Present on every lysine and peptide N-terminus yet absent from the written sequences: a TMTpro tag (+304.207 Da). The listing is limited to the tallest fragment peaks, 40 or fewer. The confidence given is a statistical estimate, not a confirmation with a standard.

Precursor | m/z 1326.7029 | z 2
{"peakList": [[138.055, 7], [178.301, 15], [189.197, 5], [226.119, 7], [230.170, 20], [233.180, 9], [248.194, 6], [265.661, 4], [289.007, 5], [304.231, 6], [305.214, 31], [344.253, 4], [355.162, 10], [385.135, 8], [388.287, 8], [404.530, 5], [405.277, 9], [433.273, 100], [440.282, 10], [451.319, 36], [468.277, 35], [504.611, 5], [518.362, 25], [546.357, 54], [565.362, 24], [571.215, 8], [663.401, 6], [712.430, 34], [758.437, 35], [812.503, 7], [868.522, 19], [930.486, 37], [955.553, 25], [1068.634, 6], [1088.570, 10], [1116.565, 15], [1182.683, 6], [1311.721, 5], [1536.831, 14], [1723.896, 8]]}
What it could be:
1) QLPN[+0.9840]GDWPQENISGVFNK (prob. 98%)
Mods: deamidation on N4 | Monoisotopic mass: 2651.3841 Da | Bond coverage: 13 of 17 | Protein: Lanosterol synthase (Lss, Q8BLN5) | Taxon: Mus musculus | Measured neutral mass: 2651.391 Da
Interpreted peaks:
y(1)	451.32
y(2)	565.36
y(3)	712.43
y(5)	868.52
y(6)	955.55
y(7)	1068.63
y(8)	1182.68
y(9)	1311.72
y(11)	1536.83
b(1)	433.27
b(2)	546.36
b(4)	758.44
b(6)	930.49
b(7)	1116.57
a(1)	405.28
a(2)	518.36
a(7)	1088.57
int PQ	226.12
int PQE	355.16
int PN[+0.9840]GD	385.14
int PN[+0.9840]GDW	571.22
intact tag	305.21

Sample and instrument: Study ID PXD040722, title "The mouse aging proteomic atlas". The sample was taken from Mus musculus. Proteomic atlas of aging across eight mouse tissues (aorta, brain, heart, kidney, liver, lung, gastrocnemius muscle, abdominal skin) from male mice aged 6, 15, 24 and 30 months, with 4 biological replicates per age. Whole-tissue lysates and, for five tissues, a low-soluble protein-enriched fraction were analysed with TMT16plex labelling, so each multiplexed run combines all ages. Experimental condition: strain: C57BL/6J; genotype: wild type; mixed in run: ages 6, 15, 24 and 30 months. Digest: trypsin. The mass spectrometer used for acquisition was Orbitrap Fusion Lumos.